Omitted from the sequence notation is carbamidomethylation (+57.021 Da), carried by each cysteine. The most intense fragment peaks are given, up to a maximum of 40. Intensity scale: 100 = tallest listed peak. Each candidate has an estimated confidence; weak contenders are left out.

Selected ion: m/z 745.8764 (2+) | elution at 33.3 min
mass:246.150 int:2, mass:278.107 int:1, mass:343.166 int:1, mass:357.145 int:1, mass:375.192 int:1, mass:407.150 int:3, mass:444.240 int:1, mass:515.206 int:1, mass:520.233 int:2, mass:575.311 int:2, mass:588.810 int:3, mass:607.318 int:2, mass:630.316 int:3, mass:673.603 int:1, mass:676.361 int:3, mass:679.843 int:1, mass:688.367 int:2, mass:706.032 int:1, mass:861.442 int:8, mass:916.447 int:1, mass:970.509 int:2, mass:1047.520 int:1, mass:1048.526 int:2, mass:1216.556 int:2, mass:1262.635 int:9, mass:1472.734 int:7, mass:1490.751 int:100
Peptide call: DISKWNATSLEAR
Confidence: firm, 99%
Also possible: nothing close
Precursor mass error: -9.6 ppm; Intensity explained: 83%; Bond coverage: 8 of 12; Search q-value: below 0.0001
Assigned peaks: [(246.150, "y2"), (375.192, "y3"), (444.240, "b4"), (575.311, "y5"), (630.316, "b5"), (676.361, "y6"), (679.843, "y12-NH3 2+"), (688.367, "y12 2+"), (861.442, "y8"), (916.447, "b8"), (1047.520, "y9"), (1048.526, "y9 isotope"), (1262.635, "y11"), (1490.751, "parent")]

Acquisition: Enzyme: trypsin.